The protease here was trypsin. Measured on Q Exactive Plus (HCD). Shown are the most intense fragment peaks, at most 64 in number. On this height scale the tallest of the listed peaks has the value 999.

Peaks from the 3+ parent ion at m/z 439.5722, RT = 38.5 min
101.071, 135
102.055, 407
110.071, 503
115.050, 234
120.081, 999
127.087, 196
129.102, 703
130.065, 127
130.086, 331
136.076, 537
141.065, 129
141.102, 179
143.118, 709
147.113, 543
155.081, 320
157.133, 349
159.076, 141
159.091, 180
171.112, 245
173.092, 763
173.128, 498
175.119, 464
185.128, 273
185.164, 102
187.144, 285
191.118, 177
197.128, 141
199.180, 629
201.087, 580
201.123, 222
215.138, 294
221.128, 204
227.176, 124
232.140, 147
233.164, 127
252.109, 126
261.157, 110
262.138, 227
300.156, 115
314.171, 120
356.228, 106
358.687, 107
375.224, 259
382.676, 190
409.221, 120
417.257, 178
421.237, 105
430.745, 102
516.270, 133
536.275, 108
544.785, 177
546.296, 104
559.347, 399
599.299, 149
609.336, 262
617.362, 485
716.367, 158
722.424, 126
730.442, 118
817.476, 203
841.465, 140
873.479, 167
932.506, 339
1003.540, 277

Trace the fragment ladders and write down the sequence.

Since the precursor at m/z 439.5722 has charge 3+, its neutral mass is 1315.695 Da.

Stepping through the y ions from the C-terminus, beginning from water plus a proton (19.018):
y1 147.113: +128.095 = K
y2 262.138: +115.025 = D
y3 375.224: +113.086 = L/I
y(n) 617.362: +242.138 = a gap that may be E + L/I, or K + N (this step gives no order)
y(n) 730.442: +113.080 = L/I
y(n) 817.476: +87.034 = S
y(n) 932.506: +115.030 = D
y(n) 1003.540: +71.034 = A
Going from the last y ion to the whole peptide (MH+): 313.16 = a stretch of undetermined residues

The b series goes from the N-terminus, and its starting value is a proton (1.007):
b2 201.087: +200.080 = a gap that may be A + E, or C + P (this step gives no order)
b3 314.171: +113.084 = L/I

What the steps support is [gap 200.080]LADSL[gap 242.138]LDK; they leave the rest open. I and L are not distinguished.

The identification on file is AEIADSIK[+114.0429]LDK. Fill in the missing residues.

200.080 = AE (calculated 200.080)
242.138 = K[+114.0429] (calculated 242.138)
Whole peptide: calculated 1315.698 Da, measured 1315.695.

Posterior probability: 0.99
Marked peaks:
  102.055 immonium E
  129.102 y1-H2O
  130.086 y1-NH3
  147.113 y1
  173.092 a2
  201.087 b2
  262.138 y2
  300.156 int IAD
  314.171 b3
  375.224 y3
  617.362 y4
  730.442 y5
  817.476 y6
  932.506 y7
  1003.540 y8